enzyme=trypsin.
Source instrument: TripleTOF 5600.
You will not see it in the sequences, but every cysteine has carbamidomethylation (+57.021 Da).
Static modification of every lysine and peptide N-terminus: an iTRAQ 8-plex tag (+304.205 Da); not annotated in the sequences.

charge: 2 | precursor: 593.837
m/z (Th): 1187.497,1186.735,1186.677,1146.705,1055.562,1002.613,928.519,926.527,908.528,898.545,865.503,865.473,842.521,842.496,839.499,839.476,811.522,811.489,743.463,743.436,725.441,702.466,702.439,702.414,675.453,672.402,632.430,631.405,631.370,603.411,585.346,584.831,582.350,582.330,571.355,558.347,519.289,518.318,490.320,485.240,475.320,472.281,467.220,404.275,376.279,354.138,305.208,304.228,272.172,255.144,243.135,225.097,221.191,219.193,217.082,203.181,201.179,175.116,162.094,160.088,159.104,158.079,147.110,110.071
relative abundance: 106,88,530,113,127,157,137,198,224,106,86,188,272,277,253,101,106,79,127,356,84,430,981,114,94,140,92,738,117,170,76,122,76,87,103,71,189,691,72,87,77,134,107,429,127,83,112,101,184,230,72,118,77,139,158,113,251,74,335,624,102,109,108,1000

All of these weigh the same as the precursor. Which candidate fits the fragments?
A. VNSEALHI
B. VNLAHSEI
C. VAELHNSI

B: VNLAHSEI.

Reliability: high, 99%
Assignments:
  110.071 immonium H
  217.082 int. SE
  225.097 int. HS
  243.135 y2-H2O
  305.208 tag ion
  354.138 int. HSE
  376.279 a1
  404.275 b1
  467.220 y4-H2O
  485.240 y4
  490.320 a2
  518.318 b2
  519.289 b7-H2O++
  584.831 parent-H2O++
  603.411 a3
  631.405 b3
  702.439 b4
  839.499 b5
  908.528 b6-H2O
  926.527 b6
  1055.562 b7